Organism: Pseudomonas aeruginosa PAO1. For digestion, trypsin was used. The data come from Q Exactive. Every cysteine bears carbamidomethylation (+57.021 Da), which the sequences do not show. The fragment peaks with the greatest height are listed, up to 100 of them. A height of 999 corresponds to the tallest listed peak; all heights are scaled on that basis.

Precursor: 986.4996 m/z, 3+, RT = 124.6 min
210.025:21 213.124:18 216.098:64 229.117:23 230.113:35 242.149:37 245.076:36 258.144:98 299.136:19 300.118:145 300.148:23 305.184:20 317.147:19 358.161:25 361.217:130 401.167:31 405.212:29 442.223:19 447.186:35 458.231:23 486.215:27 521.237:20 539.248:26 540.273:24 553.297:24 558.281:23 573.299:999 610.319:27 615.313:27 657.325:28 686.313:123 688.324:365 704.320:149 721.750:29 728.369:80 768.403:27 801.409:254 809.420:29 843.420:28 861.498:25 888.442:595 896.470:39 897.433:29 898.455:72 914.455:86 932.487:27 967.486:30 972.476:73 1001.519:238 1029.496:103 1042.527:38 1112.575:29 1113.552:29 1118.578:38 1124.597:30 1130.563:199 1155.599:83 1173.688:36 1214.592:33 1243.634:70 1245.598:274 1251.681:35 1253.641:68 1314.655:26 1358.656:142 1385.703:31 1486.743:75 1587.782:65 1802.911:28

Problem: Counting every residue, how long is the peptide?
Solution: 28 residues.

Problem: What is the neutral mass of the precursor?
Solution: The value is 2956.477 Da, the product of (m/z − 1.00728) and 3.

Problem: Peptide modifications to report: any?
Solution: No modifications to list.

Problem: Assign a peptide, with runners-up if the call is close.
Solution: GVTPSDFPLAGLSQTQLDELSLDPDSVR 0.99

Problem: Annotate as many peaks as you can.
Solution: 216.098 [int. SQ], 229.117 [int. LD], 230.113 [y4-NH3^2], 242.149 [int. QL], 245.076 [int. DE], 258.144 [b3], 299.136 [int. SQT-H2O], 300.118 [int. PSD], 317.147 [int. SQT], 358.161 [int. LDE], 361.217 [y3], 401.167 [int. TPSD], 442.223 [b5], 447.186 [int. PSDF], 458.231 [y4-H2O], 486.215 [int. QLDE], 539.248 [b6-H2O], 573.299 [y5], 657.325 [int. PSDFPL], 686.313 [b7-H2O], 688.324 [y6], 704.320 [b7], 801.409 [y7], 888.442 [y8], 914.455 [b9], 967.486 [b10-H2O], 1001.519 [y9], 1042.527 [b11], 1112.575 [y10-H2O], 1113.552 [y10-NH3], 1118.578 [y21-H2O^2], 1130.563 [y10], 1155.599 [b12], 1245.598 [y11], 1358.656 [y12], 1486.743 [y13], 1587.782 [y14]

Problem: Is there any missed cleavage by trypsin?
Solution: None.